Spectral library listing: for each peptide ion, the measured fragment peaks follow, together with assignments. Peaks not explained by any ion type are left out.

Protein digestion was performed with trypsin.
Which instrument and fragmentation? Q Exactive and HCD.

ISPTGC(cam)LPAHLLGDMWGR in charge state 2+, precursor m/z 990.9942
159.0915:7.2% immonium W,171.1126:6.0% int LG,173.1284:7.7% a2,175.1187:10.8% y1,181.0970:4.3% int PT-18,183.1491:3.8% int LP-28,
199.1075:9.3% int PT,201.1231:7.8% b2,211.1440:3.6% int LP,218.0592:4.2% int GC(cam),232.1400:8.1% y2,238.1184:5.8% int PTG-18,
251.1498:4.1% int HL,256.1288:5.9% int PTG,280.1654:4.1% b3-18,306.1560:4.7% int PAH,416.1591:16.1% int PTGC(cam),418.2190:4.6% y3,
419.2399:4.0% int LPAH,438.2349:6.7% b5-18,529.2437:8.2% int PTGC(cam)L,532.3237:3.5% int PAHLL,542.7715:3.7% y9^2+,549.2598:38.5% y4,
588.2786:5.6% a6,598.2612:5.8% b6-18,616.2757:11.1% b6,626.8174:8.0% y11^2+,664.2880:4.2% y5,721.3077:19.6% y6,
729.3624:6.3% b7,791.8829:12.1% y14^2+,834.3914:23.6% y7,882.4282:4.3% y16-17^2+,890.9339:41.4% y16^2+,934.4474:7.5% y17^2+,
934.9518:15.4% y17^2+ 13C,947.4763:16.7% y8,982.4834:4.2% parent-17^2+,1034.5105:5.9% b10,1084.5356:15.1% y9,1147.5862:5.1% b11,
1155.5704:6.8% y10,1235.6040:4.1% y11-17,1252.6251:100.0% y11,1365.7065:8.8% y12,1582.7578:7.8% y14,1683.8053:3.9% y15
Chance of being right: 0.99

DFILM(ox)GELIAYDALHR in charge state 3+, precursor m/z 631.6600
136.0757:20.0% immonium Y,157.1335:2.1% int IA-28,175.1188:20.4% y1,185.1287:1.9% int IA,187.0714:4.6% int GE,199.1805:13.0% int IL-28,
205.0640:15.3% int M(ox)G,215.1392:5.8% int EL-28,227.1758:7.5% int IL,235.1075:100.0% a2,243.1341:2.1% int EL,261.1265:8.7% int LM(ox),
263.1024:57.9% b2,295.1516:4.4% y2-17,300.1546:11.7% int GEL,312.1774:10.3% y2,318.1487:5.7% int LM(ox)G,334.1061:17.5% int M(ox)GE,
374.2111:2.5% int ILM(ox),376.1859:13.4% b3,413.2398:4.6% int GELI,425.2626:6.0% y3,447.1906:14.9% int LM(ox)GE,496.3013:27.4% y4,
611.3257:21.0% y5,629.3378:2.2% y11^2+,702.8495:2.1% y12^2+,703.3528:2.5% y12^2+ 13C,774.3888:25.4% y6,845.4253:54.2% y7,
958.5097:28.4% y8,1071.5905:17.9% y9,1200.6425:2.4% y10,1257.6589:17.5% y11
Chance of being right: 0.99